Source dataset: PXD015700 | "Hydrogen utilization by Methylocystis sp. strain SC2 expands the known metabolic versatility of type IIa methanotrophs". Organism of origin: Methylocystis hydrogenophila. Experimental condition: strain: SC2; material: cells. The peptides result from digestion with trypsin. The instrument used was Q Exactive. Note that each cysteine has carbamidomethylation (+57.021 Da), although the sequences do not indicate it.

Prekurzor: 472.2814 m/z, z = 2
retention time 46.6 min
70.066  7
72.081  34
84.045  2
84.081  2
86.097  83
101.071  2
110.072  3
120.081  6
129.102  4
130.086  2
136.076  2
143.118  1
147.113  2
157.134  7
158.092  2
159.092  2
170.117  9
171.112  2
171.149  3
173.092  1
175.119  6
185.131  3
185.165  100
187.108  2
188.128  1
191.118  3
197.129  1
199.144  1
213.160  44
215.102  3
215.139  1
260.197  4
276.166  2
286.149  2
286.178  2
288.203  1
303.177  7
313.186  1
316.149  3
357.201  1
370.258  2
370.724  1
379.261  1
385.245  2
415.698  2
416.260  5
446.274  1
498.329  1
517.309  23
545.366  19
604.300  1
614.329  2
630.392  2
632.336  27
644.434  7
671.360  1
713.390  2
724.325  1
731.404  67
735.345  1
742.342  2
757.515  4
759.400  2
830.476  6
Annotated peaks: a(2) (185.165), immonium L/I (86.097), y(7) (731.404), b(2) (213.160), immonium V (72.081), y(6) (632.336), y(5) (517.309), y(3) (303.177), y(1) (175.119), y(8) (830.476), y(4) (416.260), internal VV-CO (171.149), internal VDT (316.149), internal VD (215.102), y(7)-H2O (713.390), y(3)-NH3 (286.149), internal VD-CO (187.108), y(1)-NH3 (158.092), internal IG (171.112), y(6)-H2O (614.329), internal VV (199.144), y(7)-H2O++ (357.201), internal TI-H2O (197.129), internal IG-CO (143.118), internal TI (215.139)
Sequence: LVVDTIGAR
ID confidence: 0.99
PTMs: none
Monoisotopic mass: 942.5498 Da
Intensity explained: 78%
Bonds covered: 7 of 8
Observed mass: 942.548 Da